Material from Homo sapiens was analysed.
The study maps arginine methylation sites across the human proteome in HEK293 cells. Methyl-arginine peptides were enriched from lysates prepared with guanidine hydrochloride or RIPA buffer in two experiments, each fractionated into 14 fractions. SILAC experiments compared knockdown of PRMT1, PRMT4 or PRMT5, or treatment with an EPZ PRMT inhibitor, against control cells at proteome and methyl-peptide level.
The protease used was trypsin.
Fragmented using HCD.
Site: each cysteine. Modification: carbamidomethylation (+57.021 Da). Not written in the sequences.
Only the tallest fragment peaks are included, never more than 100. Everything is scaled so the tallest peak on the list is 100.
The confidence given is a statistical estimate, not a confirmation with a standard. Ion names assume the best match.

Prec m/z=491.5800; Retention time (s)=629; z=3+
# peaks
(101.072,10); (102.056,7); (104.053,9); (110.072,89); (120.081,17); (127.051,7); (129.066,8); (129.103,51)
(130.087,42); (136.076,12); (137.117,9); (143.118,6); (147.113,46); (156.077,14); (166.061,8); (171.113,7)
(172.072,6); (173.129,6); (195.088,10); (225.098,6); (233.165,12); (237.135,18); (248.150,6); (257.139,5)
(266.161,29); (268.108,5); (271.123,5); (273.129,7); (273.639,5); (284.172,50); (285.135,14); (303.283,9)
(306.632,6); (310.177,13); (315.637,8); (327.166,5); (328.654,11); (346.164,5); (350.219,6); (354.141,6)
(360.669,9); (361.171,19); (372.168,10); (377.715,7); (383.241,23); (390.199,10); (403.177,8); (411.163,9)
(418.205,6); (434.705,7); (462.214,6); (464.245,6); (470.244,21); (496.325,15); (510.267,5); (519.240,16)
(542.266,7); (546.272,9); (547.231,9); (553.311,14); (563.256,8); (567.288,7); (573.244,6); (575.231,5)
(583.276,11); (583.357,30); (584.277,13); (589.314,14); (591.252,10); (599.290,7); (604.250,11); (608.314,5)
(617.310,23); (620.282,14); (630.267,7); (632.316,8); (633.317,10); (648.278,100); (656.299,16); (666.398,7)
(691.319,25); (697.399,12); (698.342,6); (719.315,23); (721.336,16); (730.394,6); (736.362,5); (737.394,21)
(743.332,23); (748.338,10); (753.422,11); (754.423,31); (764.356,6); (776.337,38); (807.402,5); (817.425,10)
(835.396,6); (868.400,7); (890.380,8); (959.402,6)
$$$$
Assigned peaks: 147.113 [y1 +K], 284.172 [y2 +H], 383.241 [y3 +V], 496.325 [y4 +L], 583.357 [y5 +S], 697.399 [y6 +N], 754.423 [y7 +G], 377.715 [y7²⁺], 403.177 [b3 +MRD], 591.252 [b5 +ST], 648.278 [b6 +G], 719.315 [b7 +A], 776.337 [b8 +G], 890.380 [b9 +N], 129.103 [y1-H2O], 130.087 [y1-NH3], 266.161 [y2-H2O], 737.394 [y7-NH3], 271.123 [b2-NH3], 573.244 [b5-H2O], 630.267 [b6-H2O], 315.637 [b6-H2O²⁺], 959.402 [b10-H2O], 620.282 [a6], 691.319 [a7], 748.338 [a8], 101.072 [internal-GA-CO], 129.066 [internal-GA], 172.072 [internal-GN], 237.135 [internal-VH], 350.219 [internal-LVH], 104.053 [Imm-M], 110.072 [Imm-H]
Assignment: MRDSTGAGNSLVHK (almost certain, 99%)
Theoretical neutral mass: 1471.7202 Da
Matched intensity: 55%
Protein's organism: Homo sapiens
Observed mass: 1471.718 Da
Residues the ladder does not order: M1-D3, S4-T5